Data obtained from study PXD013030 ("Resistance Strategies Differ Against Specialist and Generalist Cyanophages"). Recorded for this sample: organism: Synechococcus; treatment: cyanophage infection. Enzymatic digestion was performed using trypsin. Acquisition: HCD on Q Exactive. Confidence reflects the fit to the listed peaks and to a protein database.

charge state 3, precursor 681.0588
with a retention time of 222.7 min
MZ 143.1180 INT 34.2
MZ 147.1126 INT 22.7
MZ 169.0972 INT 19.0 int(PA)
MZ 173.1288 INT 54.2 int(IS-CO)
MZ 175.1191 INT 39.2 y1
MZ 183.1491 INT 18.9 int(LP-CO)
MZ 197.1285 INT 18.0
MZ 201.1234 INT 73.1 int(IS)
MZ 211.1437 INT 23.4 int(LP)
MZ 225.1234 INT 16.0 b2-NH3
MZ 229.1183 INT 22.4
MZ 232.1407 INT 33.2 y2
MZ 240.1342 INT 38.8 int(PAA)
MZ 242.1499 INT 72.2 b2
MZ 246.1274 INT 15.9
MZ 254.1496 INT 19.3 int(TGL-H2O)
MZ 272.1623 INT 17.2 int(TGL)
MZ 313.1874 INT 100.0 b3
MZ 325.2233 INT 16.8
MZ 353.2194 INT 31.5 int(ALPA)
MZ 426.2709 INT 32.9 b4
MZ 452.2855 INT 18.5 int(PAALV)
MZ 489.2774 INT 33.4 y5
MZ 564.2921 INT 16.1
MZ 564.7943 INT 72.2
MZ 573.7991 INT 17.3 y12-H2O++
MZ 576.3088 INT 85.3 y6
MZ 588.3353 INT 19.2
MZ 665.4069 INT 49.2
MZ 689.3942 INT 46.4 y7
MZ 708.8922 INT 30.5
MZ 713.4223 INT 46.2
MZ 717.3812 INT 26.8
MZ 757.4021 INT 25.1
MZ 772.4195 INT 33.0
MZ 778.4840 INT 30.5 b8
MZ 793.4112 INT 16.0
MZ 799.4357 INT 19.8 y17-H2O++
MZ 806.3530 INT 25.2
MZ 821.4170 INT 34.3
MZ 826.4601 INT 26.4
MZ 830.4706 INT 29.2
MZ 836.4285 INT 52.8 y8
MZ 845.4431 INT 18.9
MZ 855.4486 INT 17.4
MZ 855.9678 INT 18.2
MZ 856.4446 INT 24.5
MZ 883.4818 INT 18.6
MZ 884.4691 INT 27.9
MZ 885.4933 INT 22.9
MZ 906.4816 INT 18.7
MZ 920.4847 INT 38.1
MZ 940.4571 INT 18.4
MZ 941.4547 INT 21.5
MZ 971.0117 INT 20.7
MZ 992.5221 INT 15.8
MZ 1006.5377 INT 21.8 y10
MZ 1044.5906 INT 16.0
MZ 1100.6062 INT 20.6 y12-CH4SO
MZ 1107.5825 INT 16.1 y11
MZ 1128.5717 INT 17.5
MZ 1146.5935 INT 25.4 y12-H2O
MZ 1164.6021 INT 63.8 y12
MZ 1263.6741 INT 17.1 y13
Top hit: IQALPAALVGTGLM[+15.9949]ISSAVGR (90%)
Mods: oxidation on M14
Mass error: +7.1 ppm
Bonds covered: 13 of 20
Measured neutral mass: 2040.155 Da